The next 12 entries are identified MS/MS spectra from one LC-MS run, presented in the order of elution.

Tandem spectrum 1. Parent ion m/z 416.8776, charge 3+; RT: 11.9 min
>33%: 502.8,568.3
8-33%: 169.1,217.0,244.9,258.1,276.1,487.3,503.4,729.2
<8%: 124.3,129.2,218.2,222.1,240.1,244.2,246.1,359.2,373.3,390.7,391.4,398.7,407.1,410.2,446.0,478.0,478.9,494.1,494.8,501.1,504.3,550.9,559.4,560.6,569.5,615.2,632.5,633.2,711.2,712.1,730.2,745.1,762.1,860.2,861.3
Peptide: IMNKEEIDEK
Match confidence: 99%
PTMs: none
Mass error: +3.4 ppm
Share of listed intensity explained: 72%
Assignments: 276.1: y2, 502.8: y8²⁺, 568.3: y9²⁺, 244.9: b2, 258.1: y2-H2O, 559.4: y9-H2O²⁺, 217.0: a2, 487.3: b8²⁺ or b4

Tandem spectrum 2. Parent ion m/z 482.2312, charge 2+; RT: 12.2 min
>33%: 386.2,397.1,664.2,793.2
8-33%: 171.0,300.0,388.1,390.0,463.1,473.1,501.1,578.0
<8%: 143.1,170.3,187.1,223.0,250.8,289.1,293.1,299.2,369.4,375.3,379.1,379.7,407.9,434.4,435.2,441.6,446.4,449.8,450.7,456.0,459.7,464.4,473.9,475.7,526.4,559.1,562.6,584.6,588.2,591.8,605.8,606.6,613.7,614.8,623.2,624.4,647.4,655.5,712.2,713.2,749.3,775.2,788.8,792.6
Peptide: AVEYDPNR
Match confidence: 99%
PTMs: none
Mass error: +2.2 ppm
Share of listed intensity explained: 81%
Assignments: 386.2: y3, 501.1: y4, 664.2: y5, 793.2: y6, 397.1: y6²⁺, 171.0: b2, 300.0: b3, 463.1: b4, 578.0: b5, 388.1: y6-H2O²⁺, 143.1: a2, 435.2: a4, 473.1: precursor-H2O²⁺

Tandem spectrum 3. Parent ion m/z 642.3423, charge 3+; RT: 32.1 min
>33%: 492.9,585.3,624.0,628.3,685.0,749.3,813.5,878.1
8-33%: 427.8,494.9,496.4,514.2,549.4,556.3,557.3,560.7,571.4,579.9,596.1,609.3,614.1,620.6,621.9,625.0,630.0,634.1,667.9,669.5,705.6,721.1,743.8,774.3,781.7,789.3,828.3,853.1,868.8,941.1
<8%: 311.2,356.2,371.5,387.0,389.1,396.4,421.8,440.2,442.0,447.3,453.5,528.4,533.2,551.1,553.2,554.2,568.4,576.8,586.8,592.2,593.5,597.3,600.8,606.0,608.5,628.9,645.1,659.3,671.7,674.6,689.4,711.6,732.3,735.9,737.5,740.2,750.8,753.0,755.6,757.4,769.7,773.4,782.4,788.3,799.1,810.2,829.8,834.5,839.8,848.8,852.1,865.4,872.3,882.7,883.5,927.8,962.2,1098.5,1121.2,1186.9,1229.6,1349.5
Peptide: AVEQEISALPDRLDNVR
Match confidence: 99%
PTMs: none
Mass error: +1.9 ppm
Share of listed intensity explained: 43%
Assignments: 492.9: y8²⁺, 549.4: y9²⁺, 585.3: y10²⁺, 628.3: y11²⁺, 685.0: y12²⁺, 749.3: y13²⁺, 813.5: y14²⁺, 878.1: y15²⁺, 557.3: b5, 757.4: b7, 828.3: b8

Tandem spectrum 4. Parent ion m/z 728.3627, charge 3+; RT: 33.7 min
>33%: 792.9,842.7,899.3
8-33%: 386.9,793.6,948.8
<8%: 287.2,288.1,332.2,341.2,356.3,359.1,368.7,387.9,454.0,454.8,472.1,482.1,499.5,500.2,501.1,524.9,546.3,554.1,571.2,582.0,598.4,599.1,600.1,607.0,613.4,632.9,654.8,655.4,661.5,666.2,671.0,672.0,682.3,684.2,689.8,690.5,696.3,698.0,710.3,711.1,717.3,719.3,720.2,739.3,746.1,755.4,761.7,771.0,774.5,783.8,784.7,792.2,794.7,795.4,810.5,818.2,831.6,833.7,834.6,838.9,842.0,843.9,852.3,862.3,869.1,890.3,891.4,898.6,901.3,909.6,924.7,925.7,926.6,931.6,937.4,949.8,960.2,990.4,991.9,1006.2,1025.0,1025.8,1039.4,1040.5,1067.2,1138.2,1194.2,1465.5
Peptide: DGDVLVFENTRFEDVDGKK
Match confidence: 99%
PTMs: none
Mass error: +5.5 ppm
Share of listed intensity explained: 63%
Assignments: 546.3: y5, 654.8: y11²⁺, 719.3: y12²⁺, 792.9: y13²⁺, 842.7: y14²⁺, 899.3: y15²⁺, 948.8: y16²⁺, 1006.2: y17²⁺, 288.1: b3, 500.2: b5, 599.1: b6, 710.3: y12-H2O²⁺, 783.8: y13-H2O²⁺, 482.1: b5-H2O, 386.9: y7-H2O²⁺ or b4, 501.1: b5+i, 600.1: b6+i

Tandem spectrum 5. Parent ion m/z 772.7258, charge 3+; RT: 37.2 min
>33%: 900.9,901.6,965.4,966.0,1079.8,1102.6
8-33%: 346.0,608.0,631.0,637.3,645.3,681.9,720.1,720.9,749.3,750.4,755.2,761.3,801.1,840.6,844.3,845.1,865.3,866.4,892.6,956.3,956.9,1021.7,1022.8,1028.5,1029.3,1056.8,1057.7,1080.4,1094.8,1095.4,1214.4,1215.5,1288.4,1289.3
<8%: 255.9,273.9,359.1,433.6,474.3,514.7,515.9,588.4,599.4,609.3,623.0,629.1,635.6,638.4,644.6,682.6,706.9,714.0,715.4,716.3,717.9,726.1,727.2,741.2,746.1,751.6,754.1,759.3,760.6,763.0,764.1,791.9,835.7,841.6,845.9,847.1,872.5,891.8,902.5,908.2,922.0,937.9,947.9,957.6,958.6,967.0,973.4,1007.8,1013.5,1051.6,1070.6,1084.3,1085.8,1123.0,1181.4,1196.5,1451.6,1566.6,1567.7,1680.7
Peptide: ASDIELSRTEWYDLYKAAGK
Match confidence: 99%
PTMs: none
Mass error: +5.3 ppm
Share of listed intensity explained: 51%
Assignments: 346.0: y4, 474.3: y5, 637.3: y6, 865.3: y8, 1028.5: y9, 514.7: y9²⁺, 1214.4: y10, 608.0: y10²⁺, 801.1: y13²⁺, 900.9: y15²⁺, 965.4: y16²⁺, 681.9: y17³⁺, 1079.8: y18²⁺, 720.1: y18³⁺, 1123.0: y19²⁺, 749.3: y19³⁺, 273.9: b3, 629.1: b6, 716.3: b7, 872.5: b8, 973.4: b9, 1102.6: b10, 1288.4: b11, 645.3: b11²⁺, 1451.6: b12, 1566.6: b13, 840.6: b14²⁺, 922.0: b15²⁺, 1056.8: b18²⁺, 255.9: b3-H2O, 844.3: y14²⁺ or a8, 956.3: b9-NH3 or y16-H2O²⁺, 1021.7: b17²⁺ or y17²⁺, 638.4: y6+i, 866.4: y8+i, 1029.3: y9+i, 1215.5: y10+i, 1289.3: b11+i, 1567.7: b13+i

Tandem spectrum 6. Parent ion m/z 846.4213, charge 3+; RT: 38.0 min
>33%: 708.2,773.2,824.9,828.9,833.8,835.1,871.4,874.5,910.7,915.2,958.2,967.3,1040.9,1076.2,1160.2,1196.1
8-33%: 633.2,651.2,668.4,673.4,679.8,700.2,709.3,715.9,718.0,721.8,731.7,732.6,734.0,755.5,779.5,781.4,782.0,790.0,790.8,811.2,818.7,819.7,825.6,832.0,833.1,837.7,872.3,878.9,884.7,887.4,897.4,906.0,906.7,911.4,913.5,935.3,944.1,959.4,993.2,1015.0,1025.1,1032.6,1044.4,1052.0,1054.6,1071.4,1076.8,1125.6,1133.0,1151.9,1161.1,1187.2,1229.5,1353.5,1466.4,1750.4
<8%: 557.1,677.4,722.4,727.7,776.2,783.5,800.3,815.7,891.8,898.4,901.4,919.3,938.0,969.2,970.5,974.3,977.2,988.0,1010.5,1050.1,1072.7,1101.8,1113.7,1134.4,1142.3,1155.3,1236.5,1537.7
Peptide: GFIRAETVSYNDLLSYGSM[Oxidation]QAAK
Match confidence: 90%
PTMs: oxidation on M19
Mass error: +6.0 ppm
Share of listed intensity explained: 35%
Assignments: 651.2: y6, 708.2: y7, 871.4: y8, 958.2: y9, 1071.4: y10, 1032.6: y19²⁺, 874.5: b8, 1353.5: b12, 677.4: b12²⁺, 734.0: b13²⁺, 790.8: b14²⁺, 833.8: b15²⁺, 915.2: b16²⁺, 944.1: b17²⁺, 1160.2: b21²⁺, 1196.1: b22²⁺, 633.2: y6-H2O, 668.4: b12-H2O²⁺, 781.4: b14-H2O²⁺, 824.9: b15-H2O²⁺, 1052.0: b19-H2O²⁺, 1187.2: b22-H2O²⁺, 709.3: y7+i, 872.3: y8+i, 959.4: y9+i

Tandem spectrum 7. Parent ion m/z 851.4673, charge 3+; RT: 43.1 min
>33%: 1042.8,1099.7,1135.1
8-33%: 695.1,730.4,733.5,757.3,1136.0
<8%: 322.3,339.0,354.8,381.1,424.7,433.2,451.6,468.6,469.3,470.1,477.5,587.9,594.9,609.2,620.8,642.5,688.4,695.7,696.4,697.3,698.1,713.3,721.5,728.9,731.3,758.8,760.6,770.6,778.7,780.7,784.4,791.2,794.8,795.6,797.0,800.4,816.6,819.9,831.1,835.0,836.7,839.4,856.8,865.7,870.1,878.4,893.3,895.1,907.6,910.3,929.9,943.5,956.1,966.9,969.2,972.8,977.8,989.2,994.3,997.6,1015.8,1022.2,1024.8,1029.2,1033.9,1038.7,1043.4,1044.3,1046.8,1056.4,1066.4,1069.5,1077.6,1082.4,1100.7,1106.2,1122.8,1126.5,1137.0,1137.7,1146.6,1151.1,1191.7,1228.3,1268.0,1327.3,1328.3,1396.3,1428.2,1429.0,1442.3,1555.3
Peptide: GLIANPNC[Carbamidomethyl]STIQMVVALQPIREK
Match confidence: 90%
PTMs: carbamidomethylation on C8
Mass error: +7.3 ppm
Share of listed intensity explained: 50%
Assignments: 770.6: y6, 1042.8: y18²⁺, 1099.7: y19²⁺, 733.5: y19³⁺, 1135.1: y20²⁺, 757.3: y20³⁺, 469.3: b5

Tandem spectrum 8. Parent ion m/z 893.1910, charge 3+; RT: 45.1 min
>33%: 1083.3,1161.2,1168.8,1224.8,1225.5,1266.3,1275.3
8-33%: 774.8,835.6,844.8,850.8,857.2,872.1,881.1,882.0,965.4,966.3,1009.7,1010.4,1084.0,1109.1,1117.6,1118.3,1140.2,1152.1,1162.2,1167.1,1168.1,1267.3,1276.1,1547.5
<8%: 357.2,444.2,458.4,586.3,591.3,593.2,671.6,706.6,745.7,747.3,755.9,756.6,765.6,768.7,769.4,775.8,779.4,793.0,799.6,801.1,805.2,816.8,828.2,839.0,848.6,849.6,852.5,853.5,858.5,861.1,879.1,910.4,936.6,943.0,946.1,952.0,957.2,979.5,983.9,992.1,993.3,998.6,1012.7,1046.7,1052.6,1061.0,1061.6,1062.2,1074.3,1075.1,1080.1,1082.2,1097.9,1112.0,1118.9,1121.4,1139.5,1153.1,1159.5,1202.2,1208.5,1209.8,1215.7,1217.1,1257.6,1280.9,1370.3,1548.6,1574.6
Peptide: KTLGLFSNIRPIAVSDSIAHLSPLK
Match confidence: 99%
PTMs: none
Mass error: +6.9 ppm
Share of listed intensity explained: 45%
Assignments: 357.2: y3, 444.2: y4, 965.4: y9, 1547.5: y15, 852.5: y16²⁺, 1009.7: y19²⁺, 1083.3: y20²⁺, 1139.5: y21²⁺, 1168.1: y22²⁺, 1224.8: y23²⁺, 1275.3: y24²⁺, 850.8: y24³⁺, 755.9: b14²⁺, 857.2: b16²⁺, 1061.0: b20²⁺, 1117.6: b21²⁺, 1161.2: b22²⁺, 1152.1: b22-H2O²⁺, 774.8: y15²⁺ or b22³⁺, 966.3: y9+i, 1548.6: y15+i

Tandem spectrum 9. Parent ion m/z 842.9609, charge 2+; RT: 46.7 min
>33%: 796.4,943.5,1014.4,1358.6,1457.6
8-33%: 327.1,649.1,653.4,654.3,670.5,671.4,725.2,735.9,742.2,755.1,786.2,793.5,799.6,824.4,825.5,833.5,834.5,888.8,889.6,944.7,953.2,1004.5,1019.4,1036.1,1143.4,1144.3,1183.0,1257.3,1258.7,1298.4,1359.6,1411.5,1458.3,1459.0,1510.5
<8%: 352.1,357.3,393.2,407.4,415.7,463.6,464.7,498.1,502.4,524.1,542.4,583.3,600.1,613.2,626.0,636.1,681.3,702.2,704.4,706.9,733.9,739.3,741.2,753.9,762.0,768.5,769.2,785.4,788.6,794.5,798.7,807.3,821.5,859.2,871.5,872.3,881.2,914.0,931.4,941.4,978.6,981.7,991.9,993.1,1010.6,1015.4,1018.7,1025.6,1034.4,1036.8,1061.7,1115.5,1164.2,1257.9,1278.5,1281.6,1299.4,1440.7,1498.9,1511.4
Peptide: VKVTNEAFFFDLVR
Match confidence: 99%
PTMs: none
Mass error: +5.2 ppm
Share of listed intensity explained: 52%
Assignments: 649.1: y5, 796.4: y6, 943.5: y7, 1014.4: y8, 1143.4: y9, 1257.3: y10, 1358.6: y11, 1457.6: y12, 793.5: y13²⁺, 327.1: b3, 542.4: b5, 671.4: b6, 742.2: b7, 1298.4: b11, 1411.5: b12, 1510.5: b13, 524.1: b5-H2O, 653.4: b6-H2O, 654.3: b6-NH3, 725.2: b7-NH3, 872.3: b8-NH3, 1019.4: b9-NH3, 1281.6: b11-NH3, 1015.4: y8+i, 1144.3: y9+i, 1299.4: b11+i, 1359.6: y11+i, 1511.4: b13+i

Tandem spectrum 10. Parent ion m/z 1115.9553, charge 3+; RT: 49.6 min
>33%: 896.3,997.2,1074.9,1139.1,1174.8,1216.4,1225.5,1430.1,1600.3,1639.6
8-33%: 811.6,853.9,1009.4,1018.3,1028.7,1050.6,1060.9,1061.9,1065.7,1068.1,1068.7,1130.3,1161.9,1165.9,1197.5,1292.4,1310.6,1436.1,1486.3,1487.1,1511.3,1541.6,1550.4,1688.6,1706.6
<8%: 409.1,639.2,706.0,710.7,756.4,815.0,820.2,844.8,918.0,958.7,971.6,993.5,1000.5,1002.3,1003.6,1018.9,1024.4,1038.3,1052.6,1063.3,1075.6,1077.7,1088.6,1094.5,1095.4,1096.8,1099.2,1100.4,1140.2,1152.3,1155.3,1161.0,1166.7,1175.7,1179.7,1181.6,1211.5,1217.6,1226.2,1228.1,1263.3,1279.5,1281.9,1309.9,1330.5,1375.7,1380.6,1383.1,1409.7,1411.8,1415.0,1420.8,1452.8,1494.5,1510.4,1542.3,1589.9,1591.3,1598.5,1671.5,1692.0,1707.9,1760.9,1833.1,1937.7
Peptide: KVGM[Oxidation]TQFFTANGELVPVTVIEATPNVVLQVK
Match confidence: 98%
PTMs: oxidation on M4
Mass error: +11.6 ppm
Share of listed intensity explained: 61%
Assignments: 896.3: y8, 997.2: y9, 1068.7: y10, 1197.5: y11, 1310.6: y12, 1409.7: y13, 1706.6: y16, 853.9: y16²⁺, 1024.4: y19²⁺, 1639.6: b15, 820.2: b15²⁺, 1018.3: b19²⁺, 1074.9: b20²⁺, 1174.8: b22²⁺, 1225.5: b23²⁺, 1380.6: b26²⁺, 1430.1: b27²⁺, 1486.3: b28²⁺, 1600.3: b30²⁺, 1038.3: b9-H2O, 1009.4: b19-H2O²⁺, 1130.3: b21-H2O²⁺, 1165.9: b22-H2O²⁺, 1216.4: b23-H2O²⁺, 1541.6: b29-H2O²⁺, 811.6: b15-H2O²⁺ or b15-NH3²⁺, 1550.4: b29²⁺ or y29-H2O²⁺

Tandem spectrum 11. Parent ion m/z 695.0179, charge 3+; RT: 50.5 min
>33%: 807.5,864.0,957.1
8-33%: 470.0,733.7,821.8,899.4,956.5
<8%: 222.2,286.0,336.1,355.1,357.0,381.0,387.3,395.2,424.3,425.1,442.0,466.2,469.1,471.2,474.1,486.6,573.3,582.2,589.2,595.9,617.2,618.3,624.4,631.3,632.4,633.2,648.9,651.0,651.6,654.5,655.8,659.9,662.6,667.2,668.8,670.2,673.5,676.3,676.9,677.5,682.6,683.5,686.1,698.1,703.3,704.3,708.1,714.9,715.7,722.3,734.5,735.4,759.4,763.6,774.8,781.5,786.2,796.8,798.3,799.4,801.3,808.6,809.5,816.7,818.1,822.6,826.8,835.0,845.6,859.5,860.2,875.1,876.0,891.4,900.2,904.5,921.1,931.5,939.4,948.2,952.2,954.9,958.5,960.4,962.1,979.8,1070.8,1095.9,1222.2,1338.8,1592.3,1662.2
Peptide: GIDALFSNFEDIEKIDEK
Match confidence: 99%
PTMs: none
Mass error: +7.7 ppm
Share of listed intensity explained: 61%
Assignments: 733.7: y12²⁺, 807.5: y13²⁺, 864.0: y14²⁺, 899.4: y15²⁺, 957.1: y16²⁺, 357.0: b4, 470.0: b5, 617.2: b6, 904.5: b16²⁺, 801.3: b8-NH3, 471.2: b5+i, 618.3: b6+i

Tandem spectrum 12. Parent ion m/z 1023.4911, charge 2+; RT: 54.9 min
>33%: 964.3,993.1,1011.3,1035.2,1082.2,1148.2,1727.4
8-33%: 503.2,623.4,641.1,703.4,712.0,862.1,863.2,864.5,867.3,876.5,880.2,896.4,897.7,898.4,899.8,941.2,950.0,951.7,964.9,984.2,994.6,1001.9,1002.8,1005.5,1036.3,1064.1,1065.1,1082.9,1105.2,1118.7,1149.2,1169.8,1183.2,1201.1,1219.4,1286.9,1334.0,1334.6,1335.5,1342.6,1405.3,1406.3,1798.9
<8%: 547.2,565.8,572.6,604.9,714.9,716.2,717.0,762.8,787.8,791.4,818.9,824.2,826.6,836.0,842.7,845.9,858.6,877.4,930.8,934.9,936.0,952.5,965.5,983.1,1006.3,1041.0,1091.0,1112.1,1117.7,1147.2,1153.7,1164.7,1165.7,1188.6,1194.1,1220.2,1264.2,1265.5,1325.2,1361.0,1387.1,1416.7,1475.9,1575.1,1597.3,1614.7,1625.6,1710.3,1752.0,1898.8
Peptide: FFASGMADALATC[Carbamidomethyl]AEALATK
Match confidence: 99%
PTMs: carbamidomethylation on C13
Mass error: +3.8 ppm
Share of listed intensity explained: 48%
Assignments: 503.2: y5, 863.2: y8, 964.3: y9, 1035.2: y10, 1148.2: y11, 1219.4: y12, 1334.6: y13, 1405.3: y14, 876.5: y18²⁺, 1898.8: y19, 950.0: y19²⁺, 641.1: b6, 712.0: b7, 898.4: b9, 1011.3: b10, 1082.2: b11, 1183.2: b12, 1727.4: b17, 880.2: b9-H2O, 703.4: y7 or y14²⁺, 1036.3: y10+i, 1149.2: y11+i, 1335.5: y13+i

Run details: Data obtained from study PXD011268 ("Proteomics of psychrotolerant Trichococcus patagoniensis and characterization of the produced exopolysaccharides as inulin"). The sample was taken from Trichococcus patagoniensis. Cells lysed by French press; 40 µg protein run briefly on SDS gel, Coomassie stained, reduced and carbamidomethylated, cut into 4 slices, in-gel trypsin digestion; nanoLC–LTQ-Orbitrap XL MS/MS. Recorded for this sample: strain: DSM 18806T; material: cells; treatment: growth at 0 °C; extract: French press lysate, in-gel tryptic digest; fraction: gel slice c. Digest: trypsin. Precursor fragmentation: CID. Expect fragment mass errors of up to 0.5 m/z.